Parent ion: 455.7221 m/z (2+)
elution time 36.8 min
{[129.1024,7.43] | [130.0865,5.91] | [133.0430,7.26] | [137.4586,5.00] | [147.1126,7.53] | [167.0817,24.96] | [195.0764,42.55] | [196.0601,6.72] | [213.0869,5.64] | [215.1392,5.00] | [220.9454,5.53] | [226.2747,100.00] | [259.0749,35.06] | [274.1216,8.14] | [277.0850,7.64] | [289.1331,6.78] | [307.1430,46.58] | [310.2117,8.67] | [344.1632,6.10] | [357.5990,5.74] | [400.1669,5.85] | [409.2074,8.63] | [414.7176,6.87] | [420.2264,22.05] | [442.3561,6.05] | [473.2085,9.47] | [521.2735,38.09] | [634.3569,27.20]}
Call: EM(ox)ITLC(cam)K
Match confidence: 0.99
Other candidates: nothing close
Monoisotopic mass: 909.4300 Da | Mass error: -0.4 ppm | Matched intensity: 51% | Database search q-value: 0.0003 | Species: Chlamydomonas reinhardtii | Residues whose order the peaks leave open: E1-M2
Labelled peaks:
- 129.1024: y1-H2O
- 130.0865: y1-NH3
- 133.0430: immonium C(cam)
- 147.1126: y1
- 213.0869: b2-CH4SO
- 215.1392: internal IT
- 259.0749: b2-H2O
- 274.1216: internal LC(cam)
- 277.0850: b2
- 289.1331: y2-H2O
- 307.1430: y2
- 420.2264: y3
- 473.2085: b4-H2O
- 521.2735: y4
- 634.3569: y5

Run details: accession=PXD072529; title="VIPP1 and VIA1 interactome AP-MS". The study's record names Synechocystis sp. PCC 6803 and Chlamydomonas reinhardtii. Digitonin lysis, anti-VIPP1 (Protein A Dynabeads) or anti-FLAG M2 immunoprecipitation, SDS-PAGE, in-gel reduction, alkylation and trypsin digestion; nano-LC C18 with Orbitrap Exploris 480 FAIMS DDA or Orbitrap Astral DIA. Experimental condition: extract: co-immunoprecipitation eluate, in-gel trypsin digest. Digested with trypsin. MS/MS fragmentation: HCD.